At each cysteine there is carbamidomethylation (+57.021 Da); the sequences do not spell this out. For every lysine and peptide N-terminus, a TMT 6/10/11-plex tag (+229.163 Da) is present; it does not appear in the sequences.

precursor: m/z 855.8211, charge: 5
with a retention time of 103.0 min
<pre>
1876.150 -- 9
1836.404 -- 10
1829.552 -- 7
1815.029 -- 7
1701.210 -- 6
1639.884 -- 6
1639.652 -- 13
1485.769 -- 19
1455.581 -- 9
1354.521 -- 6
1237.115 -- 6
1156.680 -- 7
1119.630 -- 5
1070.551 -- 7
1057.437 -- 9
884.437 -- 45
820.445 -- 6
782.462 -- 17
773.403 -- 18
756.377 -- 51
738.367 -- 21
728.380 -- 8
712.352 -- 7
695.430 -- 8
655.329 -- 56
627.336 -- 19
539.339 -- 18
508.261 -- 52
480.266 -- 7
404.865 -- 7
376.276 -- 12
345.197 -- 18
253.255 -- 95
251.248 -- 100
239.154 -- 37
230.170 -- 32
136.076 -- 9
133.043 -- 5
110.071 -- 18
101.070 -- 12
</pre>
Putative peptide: DYFTQPSTCHEGRPIDCNDIPDKCQSGVYK (90%)
Modified residues: only the fixed ones | Formula: C175[13C]12H287N46[15N]3O59S3 | Monoisotopic mass: 4274.0439 Da | Mass error: +5.9 ppm | Observed mass: 4274.069 Da | Residues the ladder does not order: P6-I20, P21-K23, C24-Q25, G27-V28
Annotated peaks: 101.070 -> imm. Q, 110.071 -> imm. H, 133.043 -> imm. C(cam), 136.076 -> imm. Y, 230.170 -> tag ion, 345.197 -> b1, 376.276 -> y1, 480.266 -> a2, 508.261 -> b2, 539.339 -> y2, 627.336 -> a3, 655.329 -> b3, 695.430 -> y4, 728.380 -> a4, 738.367 -> b4-H2O, 756.377 -> b4, 782.462 -> y5, 820.445 -> y10(2+), 884.437 -> b5, 1070.551 -> y7, 1639.884 -> y10

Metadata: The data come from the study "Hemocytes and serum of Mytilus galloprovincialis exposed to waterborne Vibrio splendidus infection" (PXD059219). This one is from Mytilus galloprovincialis. The sample: run type: fraction series; material: hemocytes; tmt mix: 5 control and 5 Vibrio splendidus infected pools; fraction: high pH fraction 6. Enzyme used for proteolysis: trypsin. Instrument = LTQ Orbitrap Elite.